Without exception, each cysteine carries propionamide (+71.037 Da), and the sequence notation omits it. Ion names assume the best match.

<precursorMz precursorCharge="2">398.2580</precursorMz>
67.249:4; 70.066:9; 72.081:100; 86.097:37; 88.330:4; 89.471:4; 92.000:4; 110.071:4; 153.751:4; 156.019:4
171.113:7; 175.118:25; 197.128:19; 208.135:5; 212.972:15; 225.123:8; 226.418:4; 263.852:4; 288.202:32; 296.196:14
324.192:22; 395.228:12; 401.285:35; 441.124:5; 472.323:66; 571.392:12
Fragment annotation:
175.118: y1
288.202: y2
401.285: y3
472.323: y4
571.392: y5
225.123: b2
324.192: b3
395.228: b4
197.128: a2
296.196: a3
171.113: int VA
72.081: immonium V
86.097: immonium L/I
Peptide: (-17.03)-QLVALLR (confidence 0.50); or (-17.03)-QLVALIR (confidence 0.50)
Mass alone cannot separate the I and L versions.
Observed mass: 794.501 Da

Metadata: Sample: Bos taurus. The sample: strain: German Holstein; material: kidney cortex and medulla; medium: total mixed ration, 15% crude protein. The digesting enzyme was trypsin. Instrument used: Q Exactive HF.